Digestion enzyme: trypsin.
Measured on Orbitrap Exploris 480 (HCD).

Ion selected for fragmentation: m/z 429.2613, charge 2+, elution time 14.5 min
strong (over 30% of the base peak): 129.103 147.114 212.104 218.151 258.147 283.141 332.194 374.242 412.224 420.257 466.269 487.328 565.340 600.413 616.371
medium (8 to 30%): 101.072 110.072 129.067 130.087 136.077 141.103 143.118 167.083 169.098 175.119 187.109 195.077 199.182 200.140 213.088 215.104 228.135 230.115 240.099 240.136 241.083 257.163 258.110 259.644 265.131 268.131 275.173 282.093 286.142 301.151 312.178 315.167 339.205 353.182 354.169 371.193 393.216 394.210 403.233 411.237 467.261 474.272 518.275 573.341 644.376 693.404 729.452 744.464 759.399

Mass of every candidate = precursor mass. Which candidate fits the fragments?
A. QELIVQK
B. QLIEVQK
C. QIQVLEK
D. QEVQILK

A - QELIVQK. Tally of matched b and y ions: 8 for A, 5 for B, 3 for C and 4 for D.

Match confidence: 99%
Fragment annotation:
  101.072 a1
  129.103 y1-H2O
  130.087 y1-NH3
  147.114 y1
  230.115 a2
  240.099 b2-H2O
  241.083 b2-NH3
  257.163 y2-H2O
  258.110 b2
  258.147 y2-NH3
  275.173 y2
  353.182 b3-H2O
  354.169 b3-NH3
  371.193 b3
  374.242 y3
  420.257 p-H2O(2+)
  466.269 b4-H2O
  487.328 y4
  565.340 b5-H2O
  600.413 y5
  693.404 b6-H2O
  729.452 y6